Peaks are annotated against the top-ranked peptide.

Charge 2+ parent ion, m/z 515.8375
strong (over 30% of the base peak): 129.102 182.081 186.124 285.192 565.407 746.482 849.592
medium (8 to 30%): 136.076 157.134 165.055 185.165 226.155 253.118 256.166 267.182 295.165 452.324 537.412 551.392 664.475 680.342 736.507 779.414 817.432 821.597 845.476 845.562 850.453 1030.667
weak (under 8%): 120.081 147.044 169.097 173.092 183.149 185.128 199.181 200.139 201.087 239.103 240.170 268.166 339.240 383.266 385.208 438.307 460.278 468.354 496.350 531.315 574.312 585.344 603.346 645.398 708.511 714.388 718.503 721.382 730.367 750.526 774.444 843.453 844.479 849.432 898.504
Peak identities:
182.08	y1 +Y
295.17	y2 +I
746.48	y6
186.12	b2 +GK
285.19	b3 +V
736.51	b7
849.59	b8 +I
169.10	b2-NH3
267.18	b3-H2O
268.17	b3-NH3
718.50	b7-H2O
708.51	a7
821.60	a8
1030.67	parent
226.16	int. PK
339.24	int. PKL
438.31	int. VPKL
452.32	int. PKLL
468.35	int. KLLI
565.41	int. PKLLI
136.08	immonium Y
Candidate peptides: {"GKVPKLLIY": "99%"}
Mass error: +1.7 ppm
Bond coverage: 4 of 8
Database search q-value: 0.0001
Observed mass: 1029.660 Da
Probable co-eluting peptide: ALAEIAKAEL (2+, m/z 514.80): b2 185.13, b3 256.17, b4 385.21, y4 460.28, y5 531.32, y8 844.48

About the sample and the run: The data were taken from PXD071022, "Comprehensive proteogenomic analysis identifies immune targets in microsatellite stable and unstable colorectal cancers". Species of origin: Homo sapiens. Sample conditions: material: primary tumor tissue (colon); clinical group: colorectal adenocarcinoma; extract: HLA class I peptides (W6/32 immunoprecipitation). The experiment did not involve protease digestion of the sample. These spectra were measured on Orbitrap Ascend.